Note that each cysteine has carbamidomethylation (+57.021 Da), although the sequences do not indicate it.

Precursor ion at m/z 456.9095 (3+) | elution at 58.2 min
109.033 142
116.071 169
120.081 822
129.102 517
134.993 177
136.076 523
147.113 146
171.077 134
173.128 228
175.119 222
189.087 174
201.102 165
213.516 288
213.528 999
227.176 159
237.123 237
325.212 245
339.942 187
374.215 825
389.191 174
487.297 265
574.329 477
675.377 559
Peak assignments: 175.12 [y1], 374.22 [y3], 487.30 [y4], 574.33 [y5], 675.38 [y6], 189.09 [b2], 171.08 [b2-H2O], 136.08 [immonium Y]
Top candidate: STAYSALTSIAQR [secure, 99%]
Modified residues: none
Monoisotopic mass: 1367.7045 Da
Precursor error: +1.6 ppm
Explained intensity: 41%
Cleavages seen: 6 of 12
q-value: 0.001
Source protein: Cytosolic Fe-S cluster assembly factor NUBP2 (Nubp2, Q9R061)
Residues: 253-265
Observed mass: 1367.707 Da
Residues the ladder does not order: S1-T2, A3-L7, A11-Q12

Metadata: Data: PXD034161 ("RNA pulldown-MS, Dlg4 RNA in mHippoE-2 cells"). organism=Mus musculus. Sample details: strain: mHippoE-2; material: hippocampal cell line lysate; extract: RNA pulldown, streptavidin-agarose, biotin elution. Digestion of the proteins employed trypsin. Mass spectrometer: Q Exactive HF.